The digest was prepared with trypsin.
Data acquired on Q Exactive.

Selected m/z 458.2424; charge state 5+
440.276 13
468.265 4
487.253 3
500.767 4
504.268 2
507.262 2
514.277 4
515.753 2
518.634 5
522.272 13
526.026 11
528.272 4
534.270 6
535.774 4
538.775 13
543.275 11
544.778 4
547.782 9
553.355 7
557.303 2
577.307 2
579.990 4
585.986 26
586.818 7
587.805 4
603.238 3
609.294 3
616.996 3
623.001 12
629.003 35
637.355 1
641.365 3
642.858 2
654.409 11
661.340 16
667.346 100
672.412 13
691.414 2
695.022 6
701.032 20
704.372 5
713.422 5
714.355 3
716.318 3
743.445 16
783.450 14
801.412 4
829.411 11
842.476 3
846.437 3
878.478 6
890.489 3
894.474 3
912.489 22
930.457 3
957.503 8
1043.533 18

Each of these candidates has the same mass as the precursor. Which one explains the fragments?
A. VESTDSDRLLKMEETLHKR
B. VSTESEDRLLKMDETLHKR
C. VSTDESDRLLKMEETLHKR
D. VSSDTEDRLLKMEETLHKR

The answer is C.

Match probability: 99%
Peak assignments:
- 667.35: y16+++
- 629.00: y15+++
- 585.99: y14+++
- 912.49: y7+
- 701.03: y17+++
- 1043.53: y8+
- 783.45: y6+
- 522.27: y8++
- 440.28: y3+
- 654.41: y5+
- 553.36: y4+
- 878.48: y14++
- 518.63: y12+++
- 894.47: y7-H2O+
- 577.31: y9-H2O++
- 642.86: y10++